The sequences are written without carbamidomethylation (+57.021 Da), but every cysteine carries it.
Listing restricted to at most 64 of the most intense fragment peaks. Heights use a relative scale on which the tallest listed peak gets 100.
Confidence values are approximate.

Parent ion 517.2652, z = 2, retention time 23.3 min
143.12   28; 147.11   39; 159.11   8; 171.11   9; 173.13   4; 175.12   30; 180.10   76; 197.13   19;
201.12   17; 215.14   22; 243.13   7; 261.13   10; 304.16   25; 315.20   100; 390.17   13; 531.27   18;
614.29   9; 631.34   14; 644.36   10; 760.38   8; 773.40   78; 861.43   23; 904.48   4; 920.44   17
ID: LM(+15.99)ELTDPAK (99%)
Molecular formula: C44H76N10O16S | Calculated mass: 1032.5161 Da | Cleavages seen: 6 of 8 | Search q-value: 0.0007 | Observed mass: 1032.516 Da | Residues whose order the peaks leave open: T5-D6, P7-A8
Ion assignments: 315.20: y3 | 773.40: y7 | 147.11: y1 | 215.14: int(LT) | 197.13: b2-CH4SO | 531.27: y5 | 201.12: y2-NH3 | 920.44: y8 | 390.17: b3 | 644.36: y6 | 261.13: b2 | 243.13: int(EL)

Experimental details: Sample details: organism: Homo sapiens; material: dental calculus (ancient). The peptides come from proteins digested with trypsin. These spectra were measured on Q Exactive HF.